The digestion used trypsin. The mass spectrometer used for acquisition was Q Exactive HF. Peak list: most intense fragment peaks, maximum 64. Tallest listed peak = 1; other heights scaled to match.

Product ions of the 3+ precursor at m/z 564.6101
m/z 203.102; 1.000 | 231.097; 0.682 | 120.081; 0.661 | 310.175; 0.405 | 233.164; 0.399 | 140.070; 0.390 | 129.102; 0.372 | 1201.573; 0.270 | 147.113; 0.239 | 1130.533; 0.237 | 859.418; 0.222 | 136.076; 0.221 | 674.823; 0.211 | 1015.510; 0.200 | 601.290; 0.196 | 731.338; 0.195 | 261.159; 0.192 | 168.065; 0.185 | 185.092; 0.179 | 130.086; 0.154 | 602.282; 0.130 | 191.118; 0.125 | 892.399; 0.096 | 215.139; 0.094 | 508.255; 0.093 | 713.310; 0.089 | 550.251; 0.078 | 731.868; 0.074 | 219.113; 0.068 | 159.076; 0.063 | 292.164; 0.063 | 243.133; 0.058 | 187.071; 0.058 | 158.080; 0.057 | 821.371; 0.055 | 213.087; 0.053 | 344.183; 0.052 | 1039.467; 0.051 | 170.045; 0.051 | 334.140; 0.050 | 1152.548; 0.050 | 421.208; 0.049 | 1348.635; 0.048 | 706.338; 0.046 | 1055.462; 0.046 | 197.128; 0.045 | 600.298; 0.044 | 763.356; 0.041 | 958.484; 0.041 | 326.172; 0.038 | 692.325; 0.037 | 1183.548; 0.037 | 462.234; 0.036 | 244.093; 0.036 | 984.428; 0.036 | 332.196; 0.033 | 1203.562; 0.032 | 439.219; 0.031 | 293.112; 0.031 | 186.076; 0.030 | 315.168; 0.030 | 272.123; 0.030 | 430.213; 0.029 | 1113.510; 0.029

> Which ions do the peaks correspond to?
y1 +K (147.113), y2 +Y (310.175), y3 +E (439.219), y4 +Y (602.282), y6 +KE (859.418), y6++ (430.213), y7 +V (958.484), y8 +G (1015.510), y8++ (508.255), y9 +D (1130.533), y10 +A (1201.573), y10++ (601.290), y11 +F (1348.635), y11++ (674.823), b2 +TE (231.097), b3 +L (344.183), y1-H2O (129.102), y1-NH3 (130.086), y2-H2O (292.164), y3-H2O (421.208), y5-H2O (713.310), y9-NH3 (1113.510), b2-H2O (213.087), b3-H2O (326.172), a2 (203.102), internal-AD-CO (159.076), internal-AD (187.071), internal-FA-CO (191.118), internal-EL-CO (215.139), internal-FA (219.113), internal-LF-CO (233.164), internal-EL (243.133), internal-ADG (244.093), internal-LF (261.159), internal-DGV (272.123), internal-EY (293.112), internal-LFA (332.196), internal-FAD (334.140), internal-KEYE (550.251), imm F (120.081), imm Y (136.076)

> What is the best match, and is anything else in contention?
  TELFADGVKEYEYK (99%)

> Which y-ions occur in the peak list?
y1, y2, y3, y4, y6, y7, y8, y9, y10 and y11.

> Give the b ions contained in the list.
b2 and b3.